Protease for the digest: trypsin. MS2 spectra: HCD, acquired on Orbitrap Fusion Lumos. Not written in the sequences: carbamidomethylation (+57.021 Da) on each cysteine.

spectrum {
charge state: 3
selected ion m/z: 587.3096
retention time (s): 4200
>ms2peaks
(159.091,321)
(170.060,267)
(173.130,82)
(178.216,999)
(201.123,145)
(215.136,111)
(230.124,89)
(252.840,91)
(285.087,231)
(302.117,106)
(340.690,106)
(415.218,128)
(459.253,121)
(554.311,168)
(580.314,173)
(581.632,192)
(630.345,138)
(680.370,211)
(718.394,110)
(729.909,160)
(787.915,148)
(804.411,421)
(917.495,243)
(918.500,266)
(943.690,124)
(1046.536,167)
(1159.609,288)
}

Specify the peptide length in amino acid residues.
The peptide has 13 residues.

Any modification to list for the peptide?
Yes (a diglycine remnant of ubiquitin on K12).

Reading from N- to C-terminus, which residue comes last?
That is arginine (R).

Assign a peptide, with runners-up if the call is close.
* WDVTVLELSYHK(gg)R (0.99)

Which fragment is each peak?
m/z 554.311: y(3)+
m/z 804.411: y(5)+
m/z 917.495: y(6)+
m/z 459.253: y(6)++
m/z 1046.536: y(7)+
m/z 1159.609: y(8)+
m/z 580.314: y(8)++
m/z 680.370: y(10)++
m/z 729.909: y(11)++
m/z 302.117: b(2)+
m/z 581.632: parent-NH3+++
m/z 173.130: int VT-CO
m/z 201.123: int VT
m/z 415.218: int DVTV
m/z 159.091: W immonium
m/z 918.500: y(6)+ isotope

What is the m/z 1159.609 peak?
Ion: y(8)+. m/z: 1159.609. Corresponds to the last 8 residues (LELSYHKR), charge 1+.

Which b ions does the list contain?
b2.

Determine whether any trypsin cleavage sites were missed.
None were missed.